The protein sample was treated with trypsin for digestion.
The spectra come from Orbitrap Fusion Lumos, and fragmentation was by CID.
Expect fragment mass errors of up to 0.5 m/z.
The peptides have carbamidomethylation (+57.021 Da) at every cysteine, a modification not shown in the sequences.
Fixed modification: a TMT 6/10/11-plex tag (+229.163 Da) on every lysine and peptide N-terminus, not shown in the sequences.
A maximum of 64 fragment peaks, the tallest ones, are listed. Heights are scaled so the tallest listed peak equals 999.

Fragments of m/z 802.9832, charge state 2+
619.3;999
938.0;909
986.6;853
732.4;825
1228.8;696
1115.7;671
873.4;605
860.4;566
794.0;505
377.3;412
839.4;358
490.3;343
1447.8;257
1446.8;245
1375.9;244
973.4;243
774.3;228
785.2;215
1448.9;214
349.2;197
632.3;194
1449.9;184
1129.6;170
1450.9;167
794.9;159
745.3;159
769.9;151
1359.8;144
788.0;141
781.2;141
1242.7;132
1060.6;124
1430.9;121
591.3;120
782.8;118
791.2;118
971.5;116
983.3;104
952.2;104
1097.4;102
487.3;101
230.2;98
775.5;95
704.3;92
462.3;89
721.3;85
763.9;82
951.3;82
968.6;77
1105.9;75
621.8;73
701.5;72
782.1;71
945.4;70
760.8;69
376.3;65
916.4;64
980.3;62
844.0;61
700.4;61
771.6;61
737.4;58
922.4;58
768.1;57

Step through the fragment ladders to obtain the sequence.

The 2+ precursor ion, m/z 802.9832, has neutral mass 1603.952 Da.

y ladder, starting at 19.018 for water plus a proton, read from the C-terminus:
y? 632.3: +613.3 = an open gap
y? 745.3: +113.0 = L/I
y? 873.4: +128.1 = a gap, perhaps Q, or A + G
y? 986.6: +113.2 = L/I
y? 1115.7: +129.1 = E
y? 1228.8: +113.1 = L/I
Step from the last y ion to MH+: 376.2 = F with the terminal +229.16

Here is the b series, read from the N-terminus and starting from a proton (1.007):
b1 377.3: +376.3 = F with the terminal +229.16
b2 490.3: +113.0 = L/I
b3 619.3: +129.0 = E
b4 732.4: +113.1 = L/I
b? 860.4: +128.0 = a gap, perhaps Q, or A + G
b? 973.4: +113.0 = L/I
b? 1060.6: +87.2 = S
b? 1359.8: +299.2 = a gap, perhaps L/I + W
b? 1430.9: +71.1 = A
The whole peptide (MH+ - H2O) lies 156.0 above the last b ion, matching R

That gives FLEL(128.0 Da)LS(299.2 Da)AR; these steps do not settle the rest. L = Leu or Ile.

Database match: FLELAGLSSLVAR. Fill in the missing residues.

128.0 Da is AG, whose residues add up to 128.059.
299.2 Da is SLV, whose residues add up to 299.185.
Whole peptide: calculated 1603.950 Da, measured 1603.952.

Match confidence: secure, 99%
Identified fragments:
a1	349.2
b1	377.3
a2	462.3
b2	490.3
a3	591.3
b3	619.3
y6	632.3
a4	704.3
b4	732.4
y7	745.3
prec-H2O 2+	794.0
b6	860.4
y9	873.4
y10-H2O	968.6
b7	973.4
y10	986.6
b8	1060.6
y11	1115.7
b9-H2O	1129.6
y12	1228.8
b10-H2O	1242.7
b11	1359.8
b12	1430.9